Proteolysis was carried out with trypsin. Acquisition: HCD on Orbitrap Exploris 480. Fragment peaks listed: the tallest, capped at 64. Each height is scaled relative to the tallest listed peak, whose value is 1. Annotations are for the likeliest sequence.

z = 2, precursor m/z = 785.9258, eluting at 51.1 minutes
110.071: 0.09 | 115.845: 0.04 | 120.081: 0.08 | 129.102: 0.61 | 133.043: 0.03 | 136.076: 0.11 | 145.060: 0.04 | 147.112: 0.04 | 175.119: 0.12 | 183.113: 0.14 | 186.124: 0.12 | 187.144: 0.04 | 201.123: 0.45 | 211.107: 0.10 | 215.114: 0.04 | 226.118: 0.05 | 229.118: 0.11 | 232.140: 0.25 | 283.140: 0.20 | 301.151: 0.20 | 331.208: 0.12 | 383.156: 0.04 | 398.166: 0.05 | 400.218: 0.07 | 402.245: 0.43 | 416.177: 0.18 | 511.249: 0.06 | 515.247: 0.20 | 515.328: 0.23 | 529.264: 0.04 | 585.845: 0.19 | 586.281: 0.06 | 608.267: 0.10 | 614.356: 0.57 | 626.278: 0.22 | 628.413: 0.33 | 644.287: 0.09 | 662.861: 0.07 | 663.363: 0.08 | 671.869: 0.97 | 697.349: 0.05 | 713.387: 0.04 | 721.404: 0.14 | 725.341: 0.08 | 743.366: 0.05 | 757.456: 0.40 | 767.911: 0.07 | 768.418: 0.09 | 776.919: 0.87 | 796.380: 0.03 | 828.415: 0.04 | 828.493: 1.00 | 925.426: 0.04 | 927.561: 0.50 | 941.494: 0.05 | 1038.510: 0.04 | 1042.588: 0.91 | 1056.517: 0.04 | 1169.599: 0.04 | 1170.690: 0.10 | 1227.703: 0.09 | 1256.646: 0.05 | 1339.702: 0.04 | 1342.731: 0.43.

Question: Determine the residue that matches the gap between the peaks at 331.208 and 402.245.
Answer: Gap 71.037: alanine (A), residue mass 71.037.

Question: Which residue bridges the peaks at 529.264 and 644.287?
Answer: The gap equals 115.023 and corresponds to aspartate (D), which has a residue mass of 115.027.

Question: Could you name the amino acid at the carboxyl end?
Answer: That is arginine (R).

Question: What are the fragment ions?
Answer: y1 +R at 175.119 | y2 +G at 232.140 | y3 +V at 331.208 | y4 +A at 402.245 | y5 +I at 515.328 | y6 +L at 628.413 | y7 +E at 757.456 | y8 +A at 828.493 | y9 +V at 927.561 | y10 +D at 1042.588 | y11 +K at 1170.690 | y11^2 at 585.845 | y12 +G at 1227.703 | y12^2 at 614.356 | y13 +N(+0.98) at 1342.731 | y13^2 at 671.869 | y14^2 +V at 721.404 | b2 +EV at 229.118 | b5 +N(+0.98)GK at 529.264 | b6 +D at 644.287 | b10 at 1056.517 | b11 +I at 1169.599 | b13 +AV at 1339.702 | y2-17 at 215.114 | y13-18^2 at 662.861 | b2-18 at 211.107 | b4-18 at 383.156 | b5-18 at 511.249 | b6-18 at 626.278 | b7-18 at 725.341 | b8-18 at 796.380 | b9-18 at 925.426 | b10-18 at 1038.510 | a2 at 201.123 | precursor-18^2 at 776.919 | internal-GK at 186.124 | internal-N(+0.98)GK at 301.151 | internal-VN(+0.98)GK at 400.218 | internal-N(+0.98)GKD at 416.177 | y13-18^2 M+1 at 663.363

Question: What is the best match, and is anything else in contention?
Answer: EVN(+0.98)GKDVAELIAVGR
Conf.: almost certain, 99%

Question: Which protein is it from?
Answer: Uncharacterized protein (HID58_062396, A0ABQ8A2H8, Brassica napus), residues 46 to 60 (not unique: other genes encoding it, 2).

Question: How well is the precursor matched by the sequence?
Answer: theoretical_mz=785.9254; error=+0.5 ppm.

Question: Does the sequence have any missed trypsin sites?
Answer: missed=1; after K5.